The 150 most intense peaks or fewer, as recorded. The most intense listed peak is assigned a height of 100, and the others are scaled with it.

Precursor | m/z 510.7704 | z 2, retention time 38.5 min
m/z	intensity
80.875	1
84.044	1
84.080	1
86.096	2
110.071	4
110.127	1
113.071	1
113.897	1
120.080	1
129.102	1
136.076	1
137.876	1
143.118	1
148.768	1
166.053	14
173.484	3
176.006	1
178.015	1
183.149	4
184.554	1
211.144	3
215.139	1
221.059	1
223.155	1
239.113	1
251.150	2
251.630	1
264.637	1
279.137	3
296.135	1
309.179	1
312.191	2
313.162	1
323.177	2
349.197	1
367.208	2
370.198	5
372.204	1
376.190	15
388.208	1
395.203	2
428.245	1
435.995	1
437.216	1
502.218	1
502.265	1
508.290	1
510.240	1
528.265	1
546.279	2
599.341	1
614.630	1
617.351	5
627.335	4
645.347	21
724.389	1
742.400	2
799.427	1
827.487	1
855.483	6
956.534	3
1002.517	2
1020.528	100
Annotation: 86.10 = imm(L/I), 110.07 = imm(H), 166.05 = y1, 215.14 = y2-CH4SO, 223.16 = a2, 251.15 = b2, 264.64 = b5-H2O^2, 279.14 = y2, 296.14 = int(HTG), 312.19 = y3-CH4SO, 323.18 = b6^2, 370.20 = b3-H2O, 376.19 = y3, 388.21 = b3, 395.20 = int(HTGV), 428.25 = b8^2, 528.27 = b5-H2O, 546.28 = b5, 617.35 = a6, 627.34 = b6-H2O, 645.35 = b6, 724.39 = b7-H2O, 742.40 = b7, 827.49 = a8, 855.48 = b8, 1020.53 = p
Candidate: HLHTGVPLM[+15.9949] [high]
Chemical formula: C45H73N13O12S; Monoisotopic mass: 1019.5222 Da; Error: +3.9 ppm; Matched intensity: 85%; Backbone bonds with an ion: 6 of 8; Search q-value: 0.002; Protein match: Protein SCAF11 (SCAF11, Q99590); Protein's organism: Homo sapiens

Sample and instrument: The sample derives from Homo sapiens. Conditions of this sample: run type: fraction series; strain: SK-N-MC expressing HLA-A*02:01; material: cells; health: Ewing sarcoma; treatment: untreated; extract: HLA class I peptides (bb7.2 immunoprecipitation); fraction: 1. Keep in mind that nobody digested this sample with a protease before measuring it. MS/MS acquired on Orbitrap Fusion.